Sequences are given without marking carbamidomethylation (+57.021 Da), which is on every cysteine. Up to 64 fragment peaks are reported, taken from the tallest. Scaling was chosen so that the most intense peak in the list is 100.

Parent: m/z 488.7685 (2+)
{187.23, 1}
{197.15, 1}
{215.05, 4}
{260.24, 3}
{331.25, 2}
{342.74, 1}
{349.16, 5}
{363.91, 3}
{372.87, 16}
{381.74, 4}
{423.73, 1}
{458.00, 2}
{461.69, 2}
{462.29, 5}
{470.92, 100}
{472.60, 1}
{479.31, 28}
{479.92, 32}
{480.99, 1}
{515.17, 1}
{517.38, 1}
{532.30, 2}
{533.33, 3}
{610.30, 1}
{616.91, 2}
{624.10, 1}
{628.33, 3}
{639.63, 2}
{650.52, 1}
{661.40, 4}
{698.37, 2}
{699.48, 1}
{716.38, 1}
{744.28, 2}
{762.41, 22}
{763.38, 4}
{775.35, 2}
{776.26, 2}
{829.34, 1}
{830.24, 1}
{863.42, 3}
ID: LTTQALSDK (confidence 0.99)
Modified residues: none | Formula: C41H73N11O16 | Monoisotopic mass: 975.5237 Da | Observed mass: 975.522 Da
Assigned peaks:
* 215.05 = b2
* 349.16 = y3
* 372.87 = y7-H2O 2+
* 381.74 = y7 2+
* 462.29 = y4
* 479.92 = parent-H2O 2+
* 533.33 = y5
* 628.33 = b6
* 661.40 = y6
* 762.41 = y7
* 763.38 = y7 13C
* 863.42 = y8

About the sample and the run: Taxonomy: Oryza sativa. Shotgun proteogenomics of undifferentiated cultured rice cells to build a proteome database that maps peptides to the rice genome and finds novel gene features. Tryptic digests were analysed unfractionated or after strong cation exchange or isoelectric focusing fractionation. Tryptic digests of cultured rice cell proteins, optionally fractionated by SCX or IEF; nanoLC-MS/MS on an LTQ Orbitrap hybrid ion trap-orbitrap. Conditions of this sample: material: undifferentiated cultured cells; extract: tryptic digest. The digestion used trypsin. What were the spectra measured on? LTQ Orbitrap. Low-resolution MS/MS; allow 0.5 m/z on fragment masses.